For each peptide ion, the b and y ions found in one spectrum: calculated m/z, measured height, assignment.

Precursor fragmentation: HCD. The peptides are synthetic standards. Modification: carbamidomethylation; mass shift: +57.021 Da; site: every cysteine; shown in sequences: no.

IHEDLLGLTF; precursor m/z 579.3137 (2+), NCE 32
(166.086,75) y(1)+
(251.150,21) b(2)+
(267.134,86) y(2)+
(380.193,10) b(3)+
(389.708,3) b(7)++
(495.220,19) b(4)+
(496.774,11) b(9)++
(608.304,35) b(5)+
(721.388,23) b(6)+
(778.409,100) b(7)+
(891.493,52) b(8)+
(992.541,12) b(9)+

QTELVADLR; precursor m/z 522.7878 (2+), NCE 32
(175.119,14) y(1)+
(230.114,13) b(2)+
(287.171,2) y(5)++
(288.203,59) y(2)+
(359.156,6) b(3)+
(403.230,17) y(3)+
(472.240,2) b(4)+
(474.267,100) y(4)+
(573.336,88) y(5)+
(686.420,43) y(6)+
(815.462,50) y(7)+
(916.510,12) y(8)+

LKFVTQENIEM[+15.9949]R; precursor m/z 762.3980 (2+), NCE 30
(175.119,10) y(1)+
(242.186,61) b(2)+
(322.154,8) y(2)+
(389.255,47) b(3)+
(451.197,16) y(3)+
(488.323,22) b(4)+
(518.740,5) y(8)++
(564.281,4) y(4)+
(589.371,4) b(5)+
(641.808,5) y(10)++
(678.324,15) y(5)+
(705.856,34) y(11)++
(717.429,3) b(6)+
(807.367,30) y(6)+
(846.472,4) b(7)+
(935.425,31) y(7)+
(1036.473,100) y(8)+
(1135.541,49) y(9)+
(1282.610,76) y(10)+

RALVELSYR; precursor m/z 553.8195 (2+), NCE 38
(175.119,100) y(1)+
(228.146,3) b(2)+
(338.182,5) y(2)+
(425.214,7) y(3)+
(440.298,13) b(4)+
(538.298,22) y(4)+
(569.341,38) b(5)+
(667.341,15) y(5)+
(682.425,10) b(6)+
(766.409,16) y(6)+
(769.457,24) b(7)+
(879.493,26) y(7)+
(932.520,7) b(8)+
(950.531,33) y(8)+

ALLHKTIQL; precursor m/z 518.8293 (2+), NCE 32
(132.102,26) y(1)+
(185.128,100) b(2)+
(260.160,30) y(2)+
(298.213,8) b(3)+
(332.711,4) b(6)++
(370.227,62) y(6)++
(373.245,4) y(3)+
(389.253,12) b(7)++
(426.769,63) y(7)++
(435.271,34) b(4)+
(453.282,15) b(8)++
(474.292,3) y(4)+
(483.311,13) y(8)++
(563.366,20) b(5)+
(602.387,44) y(5)+
(664.414,27) b(6)+
(739.446,60) y(6)+
(777.498,14) b(7)+
(852.530,24) y(7)+
(905.557,6) b(8)+